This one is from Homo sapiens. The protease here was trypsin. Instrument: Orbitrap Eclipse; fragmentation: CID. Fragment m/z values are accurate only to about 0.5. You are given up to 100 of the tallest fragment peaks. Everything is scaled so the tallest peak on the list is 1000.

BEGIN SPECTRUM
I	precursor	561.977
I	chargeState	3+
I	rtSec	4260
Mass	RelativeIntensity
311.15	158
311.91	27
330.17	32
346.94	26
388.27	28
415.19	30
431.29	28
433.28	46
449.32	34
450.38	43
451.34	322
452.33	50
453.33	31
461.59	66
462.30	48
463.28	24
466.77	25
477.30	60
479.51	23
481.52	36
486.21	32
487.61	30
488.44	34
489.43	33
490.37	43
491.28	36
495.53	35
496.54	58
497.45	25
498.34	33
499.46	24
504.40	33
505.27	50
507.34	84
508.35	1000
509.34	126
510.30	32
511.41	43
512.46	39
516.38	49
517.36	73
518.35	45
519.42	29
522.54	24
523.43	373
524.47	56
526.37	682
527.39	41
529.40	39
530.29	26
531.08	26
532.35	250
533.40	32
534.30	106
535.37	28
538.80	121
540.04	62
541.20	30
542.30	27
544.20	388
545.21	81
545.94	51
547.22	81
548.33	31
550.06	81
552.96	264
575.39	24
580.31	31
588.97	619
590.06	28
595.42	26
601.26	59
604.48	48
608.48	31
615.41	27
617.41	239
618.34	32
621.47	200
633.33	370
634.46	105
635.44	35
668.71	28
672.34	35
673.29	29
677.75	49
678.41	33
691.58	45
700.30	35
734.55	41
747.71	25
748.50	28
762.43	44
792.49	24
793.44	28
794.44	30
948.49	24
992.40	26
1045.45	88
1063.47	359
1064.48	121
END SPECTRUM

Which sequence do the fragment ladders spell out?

Precursor (3+) at m/z 561.977: neutral mass 1682.909 Da.

y-ion ladder, read starting at the C-terminus, from H2O plus a proton (19.018):
y1 451.34: +432.32 = K(+304.21)
y2 508.35: +57.01 = G
y3 621.47: +113.12 = L/I
y5 793.44: +171.97 = possibly A + T, or D + G
Last y -> MH+ (whole peptide): 890.48 = a gap, left open

The b ions, taken from the N-terminus, build up from a proton (1.007):
b(n) 330.17: +329.16 = a gap, left open
b(n) 477.30: +147.13 = F
b(n) 534.30: +57.00 = G
b(n) 633.33: +99.03 = V
b(n) 762.43: +129.10 = E
b(n) 992.40: +229.97 = possibly D + D, or E + T, or M + V
b(n) 1063.47: +71.07 = A
Between the last b ion and the whole peptide (MH+ - H2O): 602.44 = a gap, left open

Given the precursor mass, the b ion at 762.43 and the y ion at 793.44 break bonds that are 129.05 apart: E
Given the precursor mass, the b ion at 992.40 and the y ion at 793.44 break bonds that are 100.92 apart: T

That gives [329.16]FGVEETALGK[TMTpro]; these steps do not settle the rest. Read L as L or I.

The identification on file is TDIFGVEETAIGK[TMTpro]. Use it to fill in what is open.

TDI accounts for the 329.16 gap (calc. 329.159).
Calculated mass 1682.905 Da; observed 1682.909 Da.

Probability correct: 99%
Fragment annotation: 311.15 y3^2, 330.17 b3, 451.34 y1, 452.33 y1 M+1, 477.30 b4, 508.35 y2, 509.34 y2 M+1, 523.43 b10-H2O^2, 526.37 y7^2, 532.35 b10^2, 534.30 b5, 535.37 b5 M+1, 588.97 b11^2, 617.41 b12^2, 621.47 y3, 633.33 b6, 634.46 b6 M+1, 762.43 b7, 793.44 y5, 992.40 b9, 1045.45 b10-H2O, 1063.47 b10, 1064.48 b10 M+1